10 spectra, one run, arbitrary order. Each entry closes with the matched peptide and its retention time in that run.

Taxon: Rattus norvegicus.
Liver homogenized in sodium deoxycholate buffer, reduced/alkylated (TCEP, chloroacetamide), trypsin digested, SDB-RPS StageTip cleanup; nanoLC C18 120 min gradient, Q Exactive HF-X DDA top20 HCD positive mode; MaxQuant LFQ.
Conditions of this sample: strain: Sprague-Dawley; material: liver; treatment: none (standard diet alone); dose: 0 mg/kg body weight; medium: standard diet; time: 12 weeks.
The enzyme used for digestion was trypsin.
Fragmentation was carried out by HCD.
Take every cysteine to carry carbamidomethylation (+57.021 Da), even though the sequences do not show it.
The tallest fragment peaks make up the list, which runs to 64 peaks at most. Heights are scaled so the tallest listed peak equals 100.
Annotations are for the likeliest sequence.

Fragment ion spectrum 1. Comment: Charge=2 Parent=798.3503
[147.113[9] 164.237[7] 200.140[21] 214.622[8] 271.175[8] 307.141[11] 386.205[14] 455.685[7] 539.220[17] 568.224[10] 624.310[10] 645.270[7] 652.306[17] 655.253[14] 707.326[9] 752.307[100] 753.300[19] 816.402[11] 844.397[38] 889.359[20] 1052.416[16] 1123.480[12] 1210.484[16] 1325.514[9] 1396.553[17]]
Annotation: 147.113 = y1 | 200.140 = b2 | 271.175 = b3 | 307.141 = y2 | 386.205 = b4 | 568.224 = y4 | 645.270 = b12 2+ | 655.253 = y5 | 707.326 = b7 | 752.307 = y6 | 844.397 = b8 | 889.359 = y7 | 1052.416 = y8 | 1123.480 = y9 | 1210.484 = y10 | 1325.514 = y11 | 1396.553 = y12
Peptide: AKADSAYHPSCTCK
Estimated confidence: near certain, 99%
Runners-up: -
Eluted at 24.5 min

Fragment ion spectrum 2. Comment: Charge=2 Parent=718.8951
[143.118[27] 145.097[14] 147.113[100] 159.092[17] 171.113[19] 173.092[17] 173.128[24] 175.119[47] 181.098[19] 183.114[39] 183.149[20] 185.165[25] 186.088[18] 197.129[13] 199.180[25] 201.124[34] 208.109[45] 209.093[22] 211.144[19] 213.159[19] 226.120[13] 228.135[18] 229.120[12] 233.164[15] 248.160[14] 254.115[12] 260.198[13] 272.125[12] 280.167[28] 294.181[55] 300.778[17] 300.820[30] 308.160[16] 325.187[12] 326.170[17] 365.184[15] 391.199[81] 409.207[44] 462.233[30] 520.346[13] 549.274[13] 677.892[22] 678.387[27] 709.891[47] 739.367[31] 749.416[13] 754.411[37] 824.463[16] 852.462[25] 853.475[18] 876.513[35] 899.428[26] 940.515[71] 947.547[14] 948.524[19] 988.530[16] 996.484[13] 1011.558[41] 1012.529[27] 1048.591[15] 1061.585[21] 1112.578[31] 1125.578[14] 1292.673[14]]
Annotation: 147.113 = y1 | 208.109 = b2-H2O | 209.093 = b2-NH3 | 226.120 = b2 | 294.181 = y2 | 308.160 = b3-NH3 | 325.187 = b3 | 409.207 = b4-NH3 | 520.346 = y4 | 709.891 = p-H2O 2+ | 754.411 = y6 | 853.475 = y7 | 876.513 = y8-CH4SO | 899.428 = b9-H2O | 940.515 = y8 | 1011.558 = y9 | 1012.529 = b10-H2O | 1125.578 = b11-H2O
Peptide: QPVTASVSM(ox)LIFK
Estimated confidence: near certain, 99%
Runners-up: -
Eluted at 119.4 min

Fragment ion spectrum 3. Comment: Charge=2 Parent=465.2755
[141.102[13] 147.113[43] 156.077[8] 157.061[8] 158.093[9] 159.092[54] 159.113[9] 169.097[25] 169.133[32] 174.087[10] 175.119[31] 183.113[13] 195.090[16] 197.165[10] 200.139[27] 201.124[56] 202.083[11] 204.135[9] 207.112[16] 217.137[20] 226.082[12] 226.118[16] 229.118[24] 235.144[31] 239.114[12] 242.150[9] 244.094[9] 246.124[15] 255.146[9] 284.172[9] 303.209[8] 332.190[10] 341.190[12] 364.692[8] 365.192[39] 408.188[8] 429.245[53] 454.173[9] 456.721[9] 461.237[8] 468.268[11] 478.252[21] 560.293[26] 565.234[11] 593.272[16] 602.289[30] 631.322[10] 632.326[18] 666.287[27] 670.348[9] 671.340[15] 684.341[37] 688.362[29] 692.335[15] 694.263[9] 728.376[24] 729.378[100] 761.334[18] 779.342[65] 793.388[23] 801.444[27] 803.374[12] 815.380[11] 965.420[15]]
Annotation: 147.113 = y1 | 200.139 = y2-H2O | 201.124 = y2-NH3 | 332.190 = y3 | 461.237 = y4 | 560.293 = y5 | 670.348 = y6-H2O | 671.340 = y6-NH3 | 688.362 = y6 | 801.444 = y7
Peptide: KLQVENAK
Estimated confidence: near certain, 98%
Runners-up: -
Apparently also in the isolation window: VENSWGEDHGHK (3+), giving 229.118 = b2 | 284.172 = y2 | 341.190 = y3 | 478.252 = y4 | 779.342 = y7 | 965.420 = y8
Eluted at 25.6 min

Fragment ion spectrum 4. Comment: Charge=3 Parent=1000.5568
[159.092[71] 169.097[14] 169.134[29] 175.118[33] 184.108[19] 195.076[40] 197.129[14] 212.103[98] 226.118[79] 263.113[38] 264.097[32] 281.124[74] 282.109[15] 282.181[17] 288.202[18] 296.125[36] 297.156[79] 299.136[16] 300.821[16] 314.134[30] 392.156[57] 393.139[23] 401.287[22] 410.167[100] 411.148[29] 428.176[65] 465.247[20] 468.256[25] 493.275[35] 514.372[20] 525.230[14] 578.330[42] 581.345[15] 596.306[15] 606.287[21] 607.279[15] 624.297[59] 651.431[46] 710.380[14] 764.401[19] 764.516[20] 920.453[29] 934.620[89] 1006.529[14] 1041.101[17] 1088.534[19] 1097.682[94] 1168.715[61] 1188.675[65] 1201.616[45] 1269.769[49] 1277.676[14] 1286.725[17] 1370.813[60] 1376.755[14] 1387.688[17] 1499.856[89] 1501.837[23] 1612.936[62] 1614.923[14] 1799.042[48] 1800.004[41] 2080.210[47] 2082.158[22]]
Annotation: 159.092 = imm W | 169.097 = int. AP | 169.134 = int. PV-CO | 175.118 = y1 | 184.108 = a2 | 195.076 = b2-NH3 | 197.129 = int. PV | 212.103 = b2 | 226.118 = int. PQ | 281.124 = b3-H2O | 282.109 = b3-NH3 | 282.181 = int. PAL | 288.202 = y2 | 296.125 = int. PSE-H2O | 297.156 = int. PQA | 299.136 = b3 | 314.134 = int. PSE | 401.287 = y3 | 410.167 = b4-H2O | 411.148 = b4-NH3 | 428.176 = b4 | 465.247 = int. PQAPA | 493.275 = int. PVPQA | 514.372 = y4 | 525.230 = b5 | 578.330 = int. PQAPAL | 581.345 = int. PALWI | 596.306 = a6 | 606.287 = b6-H2O | 607.279 = b6-NH3 | 624.297 = b6 | 651.431 = y5 | 764.516 = y6 | 920.453 = b9 | 934.620 = y8 | 1088.534 = b11 | 1097.682 = y9 | 1168.715 = y10 | 1188.675 = y21 2+ | 1201.616 = b12 | 1269.769 = y11 | 1286.725 = y23 2+ | 1370.813 = y12 | 1387.688 = b13 | 1499.856 = y13 | 1612.936 = y14 | 1799.042 = y15 | 2080.210 = y18
Peptide: NPSEPVPQAPALWIETTAYGLLHLLLR
Estimated confidence: very likely, 85%
Runners-up: -
Eluted at 137.4 min

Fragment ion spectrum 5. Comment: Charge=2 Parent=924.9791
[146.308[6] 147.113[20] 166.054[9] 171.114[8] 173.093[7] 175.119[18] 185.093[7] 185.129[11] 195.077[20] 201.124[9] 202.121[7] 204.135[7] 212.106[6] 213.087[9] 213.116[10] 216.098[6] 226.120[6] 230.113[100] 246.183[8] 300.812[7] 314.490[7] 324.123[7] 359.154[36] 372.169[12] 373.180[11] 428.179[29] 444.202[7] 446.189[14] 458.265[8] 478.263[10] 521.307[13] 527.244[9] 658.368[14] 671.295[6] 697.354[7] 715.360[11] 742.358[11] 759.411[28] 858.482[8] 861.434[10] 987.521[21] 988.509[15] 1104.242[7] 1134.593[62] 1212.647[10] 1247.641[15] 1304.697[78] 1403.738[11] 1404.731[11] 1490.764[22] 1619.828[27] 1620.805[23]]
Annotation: 147.113 = y1 | 171.114 = int. GI | 201.124 = int. VT | 202.121 = a2 | 212.106 = b2-H2O | 213.087 = b2-NH3 | 230.113 = b2 | 246.183 = y2 | 359.154 = b3 | 428.179 = b4-H2O | 446.189 = b4 | 521.307 = y4 | 527.244 = b5-H2O | 658.368 = y5 | 697.354 = b7-H2O | 715.360 = b7 | 759.411 = y6 | 858.482 = y7 | 987.521 = y8 | 1134.593 = y9 | 1304.697 = y11 | 1619.828 = y14
Peptide: TQESVGIFEVTHQFVK
Estimated confidence: near certain, 99%
Runners-up: -
Eluted at 113.6 min

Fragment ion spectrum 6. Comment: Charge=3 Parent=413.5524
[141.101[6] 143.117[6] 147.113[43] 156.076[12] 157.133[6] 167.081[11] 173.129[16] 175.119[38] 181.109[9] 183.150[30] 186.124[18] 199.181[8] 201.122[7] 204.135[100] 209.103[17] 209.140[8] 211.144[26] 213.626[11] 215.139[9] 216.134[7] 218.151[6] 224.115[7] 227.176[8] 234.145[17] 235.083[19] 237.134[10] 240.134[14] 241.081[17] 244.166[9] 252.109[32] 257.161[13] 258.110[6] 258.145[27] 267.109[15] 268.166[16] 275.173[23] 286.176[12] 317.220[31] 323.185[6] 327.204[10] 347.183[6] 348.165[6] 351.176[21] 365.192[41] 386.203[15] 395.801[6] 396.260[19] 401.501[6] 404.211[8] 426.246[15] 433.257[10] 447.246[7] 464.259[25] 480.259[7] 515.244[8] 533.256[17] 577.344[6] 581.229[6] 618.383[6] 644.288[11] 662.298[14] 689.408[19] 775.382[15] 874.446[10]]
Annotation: 147.113 = y1 | 257.161 = y2-H2O | 258.145 = y2-NH3 | 275.173 = y2 | 347.183 = b3-H2O | 348.165 = b3-NH3 | 351.176 = int. NHV | 365.192 = b3 | 386.203 = y3-H2O | 404.211 = y3 | 464.259 = b4 | 515.244 = y4-H2O | 533.256 = y4 | 577.344 = b5 | 644.288 = y5-H2O | 662.298 = y5 | 775.382 = y6 | 874.446 = y7
Peptide: LNHVLEEEQK
Estimated confidence: near certain, 99%
Runners-up: -
Eluted at 36.3 min

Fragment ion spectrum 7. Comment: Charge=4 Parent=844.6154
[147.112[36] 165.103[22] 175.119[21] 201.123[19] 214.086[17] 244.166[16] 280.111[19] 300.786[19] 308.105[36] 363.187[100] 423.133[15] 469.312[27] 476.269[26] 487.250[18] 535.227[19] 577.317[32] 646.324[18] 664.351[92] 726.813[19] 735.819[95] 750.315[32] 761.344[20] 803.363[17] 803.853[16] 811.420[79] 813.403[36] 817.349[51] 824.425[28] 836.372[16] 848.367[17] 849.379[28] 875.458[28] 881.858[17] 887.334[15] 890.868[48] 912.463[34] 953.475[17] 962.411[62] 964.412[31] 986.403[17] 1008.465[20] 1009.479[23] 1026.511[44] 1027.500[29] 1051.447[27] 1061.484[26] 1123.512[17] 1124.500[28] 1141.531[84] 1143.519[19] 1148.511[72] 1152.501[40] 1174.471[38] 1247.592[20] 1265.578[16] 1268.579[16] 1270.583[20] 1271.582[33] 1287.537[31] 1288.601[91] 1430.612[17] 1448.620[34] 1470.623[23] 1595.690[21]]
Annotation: 147.112 = y1 | 201.123 = int. TV | 280.111 = int. FC-CO | 308.105 = int. FC | 363.187 = y3 | 423.133 = int. CFD | 476.269 = y4 | 487.250 = b5 | 577.317 = y5 | 664.351 = y6 | 726.813 = b14-H2O 2+ | 735.819 = b14 2+ | 811.420 = y7 | 817.349 = b15 2+ | 824.425 = b8 | 881.858 = b16-H2O 2+ | 890.868 = b16 2+ | 912.463 = y8 | 953.475 = b9 | 964.412 = b17 2+ | 1009.479 = y9-NH3 | 1026.511 = y9 | 1123.512 = y10-H2O | 1124.500 = y10-NH3 | 1141.531 = y10 | 1270.583 = y11-H2O | 1271.582 = y11-NH3 | 1288.601 = y11 | 1430.612 = y12-H2O | 1448.620 = y12 | 1470.623 = b14 | 1595.690 = y13
Peptide: KSDGVHTVETEDGDYM(ox)FCFDNTFSTISEK
Estimated confidence: near certain, 99%
Runners-up: -
Eluted at 110.2 min

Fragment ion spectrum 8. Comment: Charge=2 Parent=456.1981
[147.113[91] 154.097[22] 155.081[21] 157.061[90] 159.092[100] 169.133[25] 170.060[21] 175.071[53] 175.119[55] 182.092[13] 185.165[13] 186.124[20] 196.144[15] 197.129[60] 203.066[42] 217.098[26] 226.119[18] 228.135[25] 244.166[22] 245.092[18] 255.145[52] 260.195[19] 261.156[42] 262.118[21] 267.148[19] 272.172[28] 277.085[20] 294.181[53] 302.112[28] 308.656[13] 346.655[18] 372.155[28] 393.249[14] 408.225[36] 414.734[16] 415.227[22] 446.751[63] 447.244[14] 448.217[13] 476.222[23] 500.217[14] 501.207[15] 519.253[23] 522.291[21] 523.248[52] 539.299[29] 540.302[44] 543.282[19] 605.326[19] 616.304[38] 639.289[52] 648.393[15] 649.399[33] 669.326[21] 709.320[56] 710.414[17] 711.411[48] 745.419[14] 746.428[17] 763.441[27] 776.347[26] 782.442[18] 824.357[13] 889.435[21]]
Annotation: 147.113 = y1 | 159.092 = imm W | 175.071 = a2 | 203.066 = b2 | 261.156 = y2 | 346.655 = y5-NH3 2+ | 408.225 = y3 | 523.248 = y4 | 824.357 = y6
Peptide: SDWDFNK
Estimated confidence: near certain, 99%
Runners-up: -
Eluted at 60.9 min

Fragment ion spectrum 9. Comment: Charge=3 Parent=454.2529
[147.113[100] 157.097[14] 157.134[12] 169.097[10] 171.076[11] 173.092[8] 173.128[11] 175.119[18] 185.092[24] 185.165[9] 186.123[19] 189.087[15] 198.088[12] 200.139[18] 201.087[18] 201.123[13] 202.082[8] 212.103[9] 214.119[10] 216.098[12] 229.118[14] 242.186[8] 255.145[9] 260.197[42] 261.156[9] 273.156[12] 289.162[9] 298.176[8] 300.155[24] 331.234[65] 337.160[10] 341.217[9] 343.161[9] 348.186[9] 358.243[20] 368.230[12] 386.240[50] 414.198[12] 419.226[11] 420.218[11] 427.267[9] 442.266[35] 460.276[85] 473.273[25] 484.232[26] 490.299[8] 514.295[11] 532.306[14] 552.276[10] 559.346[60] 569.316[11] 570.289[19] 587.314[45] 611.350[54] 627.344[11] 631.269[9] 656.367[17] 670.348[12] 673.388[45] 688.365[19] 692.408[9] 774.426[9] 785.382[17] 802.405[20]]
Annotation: 147.113 = y1 | 169.097 = b2-NH3 | 173.092 = int. EA-CO | 173.128 = int. SI-CO | 186.123 = b2 | 198.088 = int. NT-H2O | 201.087 = int. EA | 201.123 = int. SI | 202.082 = int. SN | 214.119 = int. NV | 216.098 = int. NT | 229.118 = int. VE | 242.186 = y2-H2O | 255.145 = b3-H2O | 260.197 = y2 | 273.156 = b3 | 300.155 = int. VEA | 331.234 = y3 | 343.161 = int. NVE | 358.243 = a4 | 368.230 = b4-H2O | 386.240 = b4 | 414.198 = int. NVEA | 442.266 = y4-H2O | 460.276 = y4 | 473.273 = b5 | 559.346 = y5 | 570.289 = b6-NH3 | 587.314 = b6 | 656.367 = y6-NH3 | 670.348 = b7-H2O | 673.388 = y6 | 688.365 = b7 | 785.382 = b8-NH3 | 802.405 = b8
Peptide: KGSISNTNVEALK
Estimated confidence: near certain, 99%
Runners-up: -
Eluted at 48.7 min

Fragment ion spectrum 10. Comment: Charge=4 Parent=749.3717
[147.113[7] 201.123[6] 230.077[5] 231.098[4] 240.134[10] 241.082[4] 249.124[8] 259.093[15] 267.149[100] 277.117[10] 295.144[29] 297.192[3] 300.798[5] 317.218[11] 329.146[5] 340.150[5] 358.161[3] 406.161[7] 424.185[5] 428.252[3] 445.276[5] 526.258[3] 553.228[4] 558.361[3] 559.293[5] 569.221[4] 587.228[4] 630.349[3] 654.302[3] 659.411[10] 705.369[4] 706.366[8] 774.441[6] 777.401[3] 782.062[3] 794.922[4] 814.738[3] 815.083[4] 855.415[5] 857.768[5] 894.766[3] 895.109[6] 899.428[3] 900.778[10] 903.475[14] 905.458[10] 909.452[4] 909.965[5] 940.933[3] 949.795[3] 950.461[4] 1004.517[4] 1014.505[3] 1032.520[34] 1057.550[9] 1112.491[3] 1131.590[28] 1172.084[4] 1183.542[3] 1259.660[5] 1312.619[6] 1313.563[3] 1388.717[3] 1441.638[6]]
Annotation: 147.113 = y1 | 201.123 = int. SL | 230.077 = int. ND | 231.098 = int. EE-CO | 241.082 = int. EE-H2O | 249.124 = int. FE-CO | 259.093 = int. EE | 267.149 = a2 | 277.117 = int. FE | 295.144 = b2 | 297.192 = int. PAK | 317.218 = y3 | 329.146 = int. VND | 340.150 = int. EEV-H2O | 358.161 = int. EEV | 406.161 = int. FEE | 424.185 = b3 | 428.252 = y4-NH3 | 445.276 = y4 | 526.258 = int. PAKND | 553.228 = b4 | 558.361 = y5 | 630.349 = y11 2+ | 659.411 = y6 | 705.369 = y19 3+ | 774.441 = y7 | 794.922 = y14 2+ | 857.768 = y23 3+ | 900.778 = y24 3+ | 903.475 = y8 | 909.452 = y16 2+ | 949.795 = y25 3+ | 1014.505 = y9-H2O | 1032.520 = y9 | 1057.550 = y19 2+ | 1131.590 = y10 | 1172.084 = y21 2+ | 1388.717 = y12
Peptide: FFEEVNDPAKNDSLEKVEEDTLQGLK
Estimated confidence: near certain, 99%
Runners-up: -
Apparently also in the isolation window: NHGVVM(ox)PDANKENTLNQLVGAAFGAAGQR (4+), giving 559.293 = y6 | 654.302 = b6 | 706.366 = y7 | 777.401 = y8 | 905.458 = y10
Eluted at 119.7 min